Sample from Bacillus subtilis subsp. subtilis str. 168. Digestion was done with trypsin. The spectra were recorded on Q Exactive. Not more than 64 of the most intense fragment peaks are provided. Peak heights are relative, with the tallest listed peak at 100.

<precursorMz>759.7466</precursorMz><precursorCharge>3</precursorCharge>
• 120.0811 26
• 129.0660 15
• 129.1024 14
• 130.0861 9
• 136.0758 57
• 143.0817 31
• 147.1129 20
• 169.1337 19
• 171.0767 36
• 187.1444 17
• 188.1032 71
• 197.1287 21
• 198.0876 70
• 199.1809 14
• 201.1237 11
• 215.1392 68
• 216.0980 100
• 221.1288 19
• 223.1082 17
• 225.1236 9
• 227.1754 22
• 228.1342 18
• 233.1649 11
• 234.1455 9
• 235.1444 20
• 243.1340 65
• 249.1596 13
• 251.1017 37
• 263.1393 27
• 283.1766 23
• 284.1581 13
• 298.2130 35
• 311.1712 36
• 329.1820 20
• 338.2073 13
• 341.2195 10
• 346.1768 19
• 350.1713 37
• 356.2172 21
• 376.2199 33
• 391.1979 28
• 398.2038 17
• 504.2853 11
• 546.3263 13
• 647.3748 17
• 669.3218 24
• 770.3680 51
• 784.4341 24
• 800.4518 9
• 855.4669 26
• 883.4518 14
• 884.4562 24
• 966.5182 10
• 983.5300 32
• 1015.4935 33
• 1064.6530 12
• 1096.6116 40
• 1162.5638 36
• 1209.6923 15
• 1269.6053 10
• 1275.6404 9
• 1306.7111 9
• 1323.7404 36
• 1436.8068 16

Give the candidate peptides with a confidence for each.
  NTISYVYLNLLQAHTGITQK 99%

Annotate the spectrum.
129.1024 y1-H2O; 130.0861 y1-NH3; 136.0758 Y immonium; 147.1129 y1; 187.1444 internal TI-CO; 188.1032 a2; 197.1287 internal TI-H2O; 198.0876 b2-H2O; 199.1809 internal LL-CO; 201.1237 internal IS; 215.1392 internal TI; 216.0980 b2; 223.1082 internal SY-CO; 227.1754 internal LL; 228.1342 internal LN; 235.1444 internal YV-CO; 251.1017 internal SY; 263.1393 internal YV; 311.1712 b3-H2O; 329.1820 b3; 341.2195 internal LNL; 350.1713 internal SYV; 376.2199 y3; 391.1979 internal YLN; 398.2038 b4-H2O; 504.2853 internal YLNL; 546.3263 y5; 647.3748 y6; 784.4341 y7; 800.4518 y14++; 855.4669 y8; 983.5300 y9; 1096.6116 y10; 1209.6923 y11; 1306.7111 y12-NH3; 1323.7404 y12; 1436.8068 y13

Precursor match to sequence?
Referenced to the computed m/z of 759.7461, the error is +0.7 ppm.

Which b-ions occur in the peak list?
b2 and b3.

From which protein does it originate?
Oxygen-independent coproporphyrinogen-III oxidase-like protein HemZ (hemZ, Q796V8), residues 87 to 106.